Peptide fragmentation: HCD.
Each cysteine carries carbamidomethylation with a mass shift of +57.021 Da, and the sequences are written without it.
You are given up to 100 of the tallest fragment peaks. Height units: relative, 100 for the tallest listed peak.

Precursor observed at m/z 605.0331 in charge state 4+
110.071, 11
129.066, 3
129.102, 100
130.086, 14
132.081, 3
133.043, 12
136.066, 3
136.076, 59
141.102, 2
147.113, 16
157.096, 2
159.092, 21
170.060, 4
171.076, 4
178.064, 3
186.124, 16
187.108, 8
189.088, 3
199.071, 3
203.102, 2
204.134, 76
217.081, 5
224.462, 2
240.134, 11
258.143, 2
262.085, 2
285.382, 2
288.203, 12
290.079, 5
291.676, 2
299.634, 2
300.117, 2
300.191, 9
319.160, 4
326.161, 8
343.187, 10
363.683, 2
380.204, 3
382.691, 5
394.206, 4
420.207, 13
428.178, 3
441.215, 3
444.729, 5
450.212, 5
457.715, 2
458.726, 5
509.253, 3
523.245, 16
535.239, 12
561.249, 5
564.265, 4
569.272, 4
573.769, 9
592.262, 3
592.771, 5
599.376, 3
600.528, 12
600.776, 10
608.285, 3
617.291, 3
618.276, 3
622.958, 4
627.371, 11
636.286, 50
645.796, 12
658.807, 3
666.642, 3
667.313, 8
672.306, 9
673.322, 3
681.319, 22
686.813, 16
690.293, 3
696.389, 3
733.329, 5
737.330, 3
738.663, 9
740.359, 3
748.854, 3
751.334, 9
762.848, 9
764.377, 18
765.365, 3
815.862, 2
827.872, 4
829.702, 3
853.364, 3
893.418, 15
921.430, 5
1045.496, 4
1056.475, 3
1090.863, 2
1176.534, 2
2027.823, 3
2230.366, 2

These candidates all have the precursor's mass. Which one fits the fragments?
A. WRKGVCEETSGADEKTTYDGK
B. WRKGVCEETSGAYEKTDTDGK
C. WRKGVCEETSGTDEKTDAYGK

The answer is B.

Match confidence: confident, 99%
Peak assignments:
int. GA 129.066
y1-H2O 129.102
y1-NH3 130.086
imm C(cam) 133.043
imm Y 136.076
y1 147.113
int. GV 157.096
imm W 159.092
int. TS-H2O 171.076
y2-H2O 186.124
y2-NH3 187.108
int. TS 189.088
int. TD-H2O 199.071
y2 204.134
int. TD 217.081
int. EK-H2O 240.134
int. EK 258.143
int. CE-CO 262.085
int. CE 290.079
y3 319.160
b2-NH3 326.161
b2 343.187
y7++ 382.691
b6++ 394.206
y4 420.207
b7-NH3++ 450.212
b7++ 458.726
b8++ 523.245
y5 535.239
y10++ 564.265
b9++ 573.769
y11++ 592.771
a5 599.376
p-H2O++++ 600.528
p-NH3++++ 600.776
b10-H2O++ 608.285
b10++ 617.291
y6-H2O 618.276
b5 627.371
y6 636.286
b11++ 645.796
b17+++ 666.642
b12-H2O++ 672.306
b12++ 681.319
y13++ 686.813
b19+++ 738.663
y14++ 751.334
b13++ 762.848
y7 764.377
y15++ 815.862
y8 893.418
b8 1045.496
y9 1056.475